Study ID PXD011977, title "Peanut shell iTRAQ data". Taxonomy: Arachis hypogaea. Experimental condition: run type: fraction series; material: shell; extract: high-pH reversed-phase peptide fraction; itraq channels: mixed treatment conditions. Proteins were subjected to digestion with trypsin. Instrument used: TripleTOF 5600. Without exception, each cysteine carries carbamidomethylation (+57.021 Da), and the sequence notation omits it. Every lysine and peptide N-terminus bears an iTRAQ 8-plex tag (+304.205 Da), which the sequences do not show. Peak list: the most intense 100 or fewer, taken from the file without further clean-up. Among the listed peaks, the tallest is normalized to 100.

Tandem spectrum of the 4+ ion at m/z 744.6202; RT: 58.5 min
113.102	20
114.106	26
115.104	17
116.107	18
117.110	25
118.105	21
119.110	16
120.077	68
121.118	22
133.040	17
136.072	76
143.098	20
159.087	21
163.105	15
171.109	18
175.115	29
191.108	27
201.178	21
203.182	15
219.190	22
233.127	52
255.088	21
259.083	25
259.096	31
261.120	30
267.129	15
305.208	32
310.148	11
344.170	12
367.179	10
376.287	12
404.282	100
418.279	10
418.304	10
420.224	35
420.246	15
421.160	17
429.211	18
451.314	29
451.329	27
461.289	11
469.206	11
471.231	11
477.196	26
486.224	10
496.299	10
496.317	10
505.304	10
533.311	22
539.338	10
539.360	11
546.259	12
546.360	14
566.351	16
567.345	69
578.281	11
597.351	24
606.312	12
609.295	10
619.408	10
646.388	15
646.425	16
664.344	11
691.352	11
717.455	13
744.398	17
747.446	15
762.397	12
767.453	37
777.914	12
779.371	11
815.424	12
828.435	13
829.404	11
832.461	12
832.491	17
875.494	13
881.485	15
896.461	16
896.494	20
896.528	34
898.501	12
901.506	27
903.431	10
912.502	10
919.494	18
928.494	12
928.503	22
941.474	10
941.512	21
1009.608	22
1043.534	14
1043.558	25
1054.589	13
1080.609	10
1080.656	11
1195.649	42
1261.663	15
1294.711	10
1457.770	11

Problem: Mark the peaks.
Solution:
mz,ion
496.299,y4
597.351,y5 +T
767.453,y7 +GI
896.494,y8 +E
1080.609,y10 +AI
1195.649,y11 +D
1294.711,y12 +V
1457.770,y13 +Y
777.914,y14^2 +P
404.282,b1 +V
567.345,b2 +Y
928.503,b5 +PTY
1043.534,b6 +D
646.388,b3-H2O
747.446,b4-H2O
376.287,a1
477.196,internal-PTYD
546.259,internal-PYVDA
113.102,tag reporter
114.106,tag reporter
115.104,tag reporter
116.107,tag reporter
117.110,tag reporter
118.105,tag reporter
119.110,tag reporter
121.118,tag reporter

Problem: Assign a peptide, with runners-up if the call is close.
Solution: VYPTYDFACPYVDAIEGITHALR
Match confidence: 0.99